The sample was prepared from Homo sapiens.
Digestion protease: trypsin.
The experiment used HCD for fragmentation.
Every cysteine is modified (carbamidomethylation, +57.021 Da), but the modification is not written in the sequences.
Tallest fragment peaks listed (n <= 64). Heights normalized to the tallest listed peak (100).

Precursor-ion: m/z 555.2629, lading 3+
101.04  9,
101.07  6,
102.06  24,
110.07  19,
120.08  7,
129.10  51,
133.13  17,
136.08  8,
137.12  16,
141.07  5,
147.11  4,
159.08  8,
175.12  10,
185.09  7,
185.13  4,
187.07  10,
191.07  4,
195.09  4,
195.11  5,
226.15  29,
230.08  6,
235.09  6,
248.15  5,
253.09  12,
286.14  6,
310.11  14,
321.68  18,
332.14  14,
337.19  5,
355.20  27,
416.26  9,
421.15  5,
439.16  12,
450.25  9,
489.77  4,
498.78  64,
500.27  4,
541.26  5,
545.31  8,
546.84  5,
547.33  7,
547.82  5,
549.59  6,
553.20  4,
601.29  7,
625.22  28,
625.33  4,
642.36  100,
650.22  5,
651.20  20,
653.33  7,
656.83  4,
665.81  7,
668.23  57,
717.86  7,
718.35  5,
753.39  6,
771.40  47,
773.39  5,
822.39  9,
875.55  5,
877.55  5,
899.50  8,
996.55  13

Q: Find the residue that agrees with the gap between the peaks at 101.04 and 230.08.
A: Observed 129.04, residue mass 129.04, matched to glutamate (E).

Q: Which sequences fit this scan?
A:
- [+43.0058]-GEEGHDPKEPEQLR - 99%

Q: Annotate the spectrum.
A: 642.36 [y5], 498.78 [y8 2+], 668.23 [b6], 771.40 [y6], 226.15 [internal PK], 355.20 [internal PKE], 102.06 [imm E], 110.07 [imm H], 321.68 [y5 2+], 310.11 [internal GHD], 996.55 [y8], 439.16 [internal EGHD], 253.09 [internal HD], 175.12 [y1], 187.07 [internal EG], 416.26 [y3], 101.04 [b1], 450.25 [y7 2+], 899.50 [y7], 545.31 [y4], 159.08 [internal EG-CO], 653.33 [y11 2+], 717.86 [y12 2+], 753.39 [y6-H2O], 230.08 [b2], 549.59 [precursor-NH3 3+], 101.07 [imm Q], 337.19 [internal PKE-H2O], 650.22 [b6-H2O], 489.77 [y8-H2O 2+], 553.20 [b5], 625.33 [y5-NH3], 195.09 [internal GH]

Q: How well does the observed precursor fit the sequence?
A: Using the theoretical m/z of 555.2605, one obtains an error of +4.3 ppm.